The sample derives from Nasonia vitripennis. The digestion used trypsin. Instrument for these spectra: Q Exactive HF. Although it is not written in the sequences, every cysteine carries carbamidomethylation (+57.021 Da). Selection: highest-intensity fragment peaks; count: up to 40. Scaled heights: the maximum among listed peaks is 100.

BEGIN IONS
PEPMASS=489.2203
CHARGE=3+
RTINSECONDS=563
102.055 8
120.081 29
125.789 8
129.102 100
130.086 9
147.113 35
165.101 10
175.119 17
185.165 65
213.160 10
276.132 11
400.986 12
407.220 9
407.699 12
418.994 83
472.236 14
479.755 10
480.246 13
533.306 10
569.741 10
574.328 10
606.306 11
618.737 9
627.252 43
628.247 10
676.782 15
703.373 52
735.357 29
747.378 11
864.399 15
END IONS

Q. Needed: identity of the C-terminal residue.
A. It is lysine (K).

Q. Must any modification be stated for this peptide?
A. No modifications to list.

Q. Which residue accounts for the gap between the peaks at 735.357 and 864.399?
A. Observed difference: 129.042. Matching residue: glutamate (E). Residue mass: 129.043.

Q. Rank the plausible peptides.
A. IVDNCEESDKEK (very strong, 99%)

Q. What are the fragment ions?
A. {"129.102": "y1-H2O", "185.165": "a2", "627.252": "y10++", "147.113": "y1", "735.357": "y6", "676.782": "y11++", "864.399": "y7", "606.306": "y5", "569.741": "y9++", "213.160": "b2", "130.086": "y1-NH3", "618.737": "y10-NH3++", "102.055": "immonium E"}